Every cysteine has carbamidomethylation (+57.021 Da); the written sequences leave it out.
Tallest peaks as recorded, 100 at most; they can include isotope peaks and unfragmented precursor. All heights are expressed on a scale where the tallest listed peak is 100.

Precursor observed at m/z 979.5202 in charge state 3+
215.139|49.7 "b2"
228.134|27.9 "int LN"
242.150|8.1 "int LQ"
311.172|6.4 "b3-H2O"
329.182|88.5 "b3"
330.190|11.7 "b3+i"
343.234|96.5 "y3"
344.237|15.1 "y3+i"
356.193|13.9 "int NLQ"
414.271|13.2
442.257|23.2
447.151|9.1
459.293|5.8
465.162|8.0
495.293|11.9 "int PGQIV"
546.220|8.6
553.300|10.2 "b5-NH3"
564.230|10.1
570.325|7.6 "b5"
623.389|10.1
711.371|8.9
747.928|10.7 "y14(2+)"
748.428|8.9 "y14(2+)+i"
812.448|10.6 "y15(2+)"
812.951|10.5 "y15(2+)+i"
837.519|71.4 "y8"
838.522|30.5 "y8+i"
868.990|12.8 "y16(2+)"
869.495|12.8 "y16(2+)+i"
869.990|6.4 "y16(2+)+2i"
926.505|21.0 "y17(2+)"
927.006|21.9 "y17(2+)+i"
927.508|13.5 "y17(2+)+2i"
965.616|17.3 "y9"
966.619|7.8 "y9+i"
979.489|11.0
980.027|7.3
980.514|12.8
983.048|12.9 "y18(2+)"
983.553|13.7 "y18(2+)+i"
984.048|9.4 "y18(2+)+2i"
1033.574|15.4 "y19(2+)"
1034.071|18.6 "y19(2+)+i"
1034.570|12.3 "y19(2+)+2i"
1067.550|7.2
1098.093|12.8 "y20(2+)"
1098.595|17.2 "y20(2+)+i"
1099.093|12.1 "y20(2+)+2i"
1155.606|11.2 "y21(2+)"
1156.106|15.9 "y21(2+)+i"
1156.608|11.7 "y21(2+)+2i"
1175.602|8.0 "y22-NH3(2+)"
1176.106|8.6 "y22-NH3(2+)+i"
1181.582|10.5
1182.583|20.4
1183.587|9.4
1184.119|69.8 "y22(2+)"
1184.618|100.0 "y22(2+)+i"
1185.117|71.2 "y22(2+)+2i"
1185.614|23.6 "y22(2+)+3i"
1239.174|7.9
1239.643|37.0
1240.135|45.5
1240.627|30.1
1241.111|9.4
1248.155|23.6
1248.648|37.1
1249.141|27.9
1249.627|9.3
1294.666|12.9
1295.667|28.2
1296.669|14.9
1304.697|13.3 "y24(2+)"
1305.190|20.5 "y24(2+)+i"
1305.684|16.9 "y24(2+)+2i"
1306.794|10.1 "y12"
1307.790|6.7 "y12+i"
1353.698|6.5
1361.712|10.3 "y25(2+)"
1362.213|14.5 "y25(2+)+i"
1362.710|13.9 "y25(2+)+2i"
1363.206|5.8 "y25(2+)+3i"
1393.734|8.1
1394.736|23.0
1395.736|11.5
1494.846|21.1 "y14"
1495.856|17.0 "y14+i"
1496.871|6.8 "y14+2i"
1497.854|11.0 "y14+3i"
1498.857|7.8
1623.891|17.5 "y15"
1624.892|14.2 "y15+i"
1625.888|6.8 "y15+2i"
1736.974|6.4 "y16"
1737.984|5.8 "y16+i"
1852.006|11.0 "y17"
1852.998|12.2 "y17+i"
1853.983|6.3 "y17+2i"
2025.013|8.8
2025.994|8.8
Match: TLNLQGDETIDIEGMNNLKPGQIVPVK - 99%
Chemical formula: C127H214N34O43S
Precursor error: +2.1 ppm
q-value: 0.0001
Residues the ladder does not order: T1-L2, L4-Q5, G14-M15, N16-L18, P20-V24, P25-K27
Further peaks fit a co-eluting peptide: EGYDVVIDANAVAYSVSGK (2+, m/z 978.98): b4 at 465.162, b5 at 564.230, y7 at 711.371, y12 at 1181.582, y13 at 1294.666, y14 at 1393.734

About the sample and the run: This sample is of Photorhabdus laumondii origin. Proteins were digested with trypsin. Analysis was carried out on Q Exactive.